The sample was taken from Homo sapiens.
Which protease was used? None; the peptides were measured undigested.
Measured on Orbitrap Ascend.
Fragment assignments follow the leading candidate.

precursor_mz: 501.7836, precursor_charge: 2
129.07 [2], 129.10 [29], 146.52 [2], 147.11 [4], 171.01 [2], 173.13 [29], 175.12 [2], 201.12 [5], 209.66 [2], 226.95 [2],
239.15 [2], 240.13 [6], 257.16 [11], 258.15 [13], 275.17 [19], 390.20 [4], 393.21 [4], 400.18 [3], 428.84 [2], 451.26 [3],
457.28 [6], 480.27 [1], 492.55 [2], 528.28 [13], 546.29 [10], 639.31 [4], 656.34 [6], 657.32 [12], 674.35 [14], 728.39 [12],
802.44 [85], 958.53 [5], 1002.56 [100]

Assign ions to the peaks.
mz,ion
129.10,y1-H2O+
147.11,y1+
173.13,a2+
201.12,b2+
257.16,y2-H2O+
258.15,y2-NH3+
275.17,y2+
390.20,y3+
393.21,y7-NH3++
400.18,int QGVD
451.26,y8++
457.28,b4+
528.28,y5-H2O+
546.29,y5+
656.34,y6-H2O+
657.32,y6-NH3+
674.35,y6+
728.39,b7+
802.44,y7+
1002.56,precursor+

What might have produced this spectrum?
TVKQGVDQK
Estimated confidence: 0.99